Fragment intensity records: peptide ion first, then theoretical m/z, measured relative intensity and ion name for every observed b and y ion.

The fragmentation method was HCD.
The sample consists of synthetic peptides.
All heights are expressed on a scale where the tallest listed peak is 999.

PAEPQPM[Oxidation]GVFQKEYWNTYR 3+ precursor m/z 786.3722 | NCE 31
  {169.097, 939} "b(2)"
  {175.119, 110} "y(1)"
  {298.140, 719} "b(3)"
  {338.182, 50} "y(2)"
  {395.193, 40} "b(4)"
  {439.230, 70} "y(3)"
  {523.251, 160} "b(5)"
  {553.273, 160} "y(4)"
  {580.280, 60} "y(8)++"
  {717.844, 100} "y(10)++"
  {728.350, 20} "b(13)++"
  {739.352, 180} "y(5)"
  {767.339, 20} "b(7)"
  {795.889, 100} "y(12)++"
  {824.361, 40} "b(8)"
  {869.406, 70} "y(13)++"
  {902.416, 350} "y(6)"
  {917.933, 999} "y(14)++"
  {923.429, 40} "b(9)"
  {981.962, 40} "y(15)++"
  {1030.488, 410} "y(16)++"
  {1031.458, 529} "y(7)"
  {1095.010, 40} "y(17)++"
  {1130.528, 40} "y(18)++"
  {1159.553, 230} "y(8)"
  {1287.612, 130} "y(9)"
  {1434.680, 200} "y(10)"
  {1533.749, 30} "y(11)"
  {1590.770, 70} "y(12)"
  {1834.858, 50} "y(14)"

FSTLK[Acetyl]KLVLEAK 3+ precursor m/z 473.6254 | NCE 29
  {147.113, 220} "y(1)"
  {218.150, 340} "y(2)"
  {235.108, 230} "b(2)"
  {347.193, 150} "y(3)"
  {460.277, 270} "y(4)"
  {485.818, 280} "y(8)++"
  {542.360, 220} "y(9)++"
  {559.345, 200} "y(5)"
  {592.884, 669} "y(10)++"
  {636.400, 999} "y(11)++"
  {672.429, 220} "y(6)"
  {800.524, 240} "y(7)"
  {860.524, 20} "b(7)"
  {970.630, 150} "y(8)"
  {1083.714, 30} "y(9)"

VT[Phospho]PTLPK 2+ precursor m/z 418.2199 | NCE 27
  {147.113, 80} "y(1)"
  {244.166, 619} "y(2)"
  {278.179, 160} "y(5)++"
  {281.090, 310} "b(2)"
  {357.250, 110} "y(3)"
  {458.297, 150} "y(4)"
  {555.350, 999} "y(5)"
  {736.364, 50} "y(6)"

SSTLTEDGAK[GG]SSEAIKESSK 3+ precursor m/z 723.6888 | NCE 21
  {175.071, 60} "b(2)"
  {276.119, 40} "b(3)"
  {389.203, 80} "b(4)"
  {490.251, 60} "b(5)"
  {533.275, 40} "y(10)++"
  {718.373, 310} "y(13)++"
  {775.886, 240} "y(14)++"
  {840.408, 569} "y(15)++"
  {890.932, 999} "y(16)++"
  {947.474, 380} "y(17)++"
  {997.997, 300} "y(18)++"

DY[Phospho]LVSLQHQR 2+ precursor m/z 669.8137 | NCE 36
  {175.119, 480} "y(1)"
  {303.178, 80} "y(2)"
  {341.193, 10} "y(5)++"
  {359.064, 999} "b(2)"
  {384.709, 50} "y(6)++"
  {434.243, 40} "y(7)++"
  {440.236, 150} "y(3)"
  {472.148, 330} "b(3)"
  {490.785, 30} "y(8)++"
  {568.295, 200} "y(4)"
  {571.216, 10} "b(4)"
  {681.379, 180} "y(5)"
  {768.411, 839} "y(6)"
  {867.480, 350} "y(7)"
  {980.564, 140} "y(8)"

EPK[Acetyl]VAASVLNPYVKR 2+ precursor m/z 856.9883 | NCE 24
  {175.119, 90} "y(1)"
  {303.214, 90} "y(2)"
  {397.208, 150} "b(3)"
  {402.282, 60} "y(3)"
  {496.277, 160} "b(4)"
  {609.354, 70} "y(11)++"
  {638.351, 80} "b(6)"
  {658.888, 50} "y(12)++"
  {662.398, 400} "y(5)"
  {725.383, 60} "b(7)"
  {743.941, 390} "y(13)++"
  {776.441, 420} "y(6)"
  {792.467, 559} "y(14)++"
  {824.451, 60} "b(8)"
  {889.525, 509} "y(7)"
  {937.535, 50} "b(9)"
  {988.594, 200} "y(8)"
  {1051.578, 80} "b(10)"
  {1075.626, 609} "y(9)"
  {1146.663, 649} "y(10)"
  {1217.700, 999} "y(11)"
  {1316.769, 310} "y(12)"